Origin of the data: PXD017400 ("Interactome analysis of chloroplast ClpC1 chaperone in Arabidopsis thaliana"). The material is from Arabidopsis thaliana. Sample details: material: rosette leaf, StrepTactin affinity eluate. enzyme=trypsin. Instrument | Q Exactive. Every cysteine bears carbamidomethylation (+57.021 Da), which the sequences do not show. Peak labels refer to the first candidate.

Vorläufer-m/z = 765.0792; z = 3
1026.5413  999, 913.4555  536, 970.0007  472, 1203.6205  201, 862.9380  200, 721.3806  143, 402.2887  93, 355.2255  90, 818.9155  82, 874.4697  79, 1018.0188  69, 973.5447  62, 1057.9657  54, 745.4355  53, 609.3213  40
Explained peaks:
mz,ion
402.29,y3 +VRK
745.44,y6 +VED
874.47,y7 +E
973.54,y8 +V
1203.62,y10 +TE
862.94,y15^2+
913.46,y16^2+ +T
970.00,y17^2+ +I
1026.54,y18^2+ +L
818.92,y14-17^2+
1018.02,y18-17^2+
Suggested sequence: IQLITAQGHQTEVEVEDVRK
ID confidence: 90%
Theoretical neutral mass: 2292.2074 Da; Mass error: +3.7 ppm; Explained intensity: 90%; Bonds covered: 9 of 19; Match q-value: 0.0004; Measured neutral mass: 2292.216 Da; Order not shown by the fragments: I1-Q2, A6-Q10, T11-E12, V15-D17, V18-K20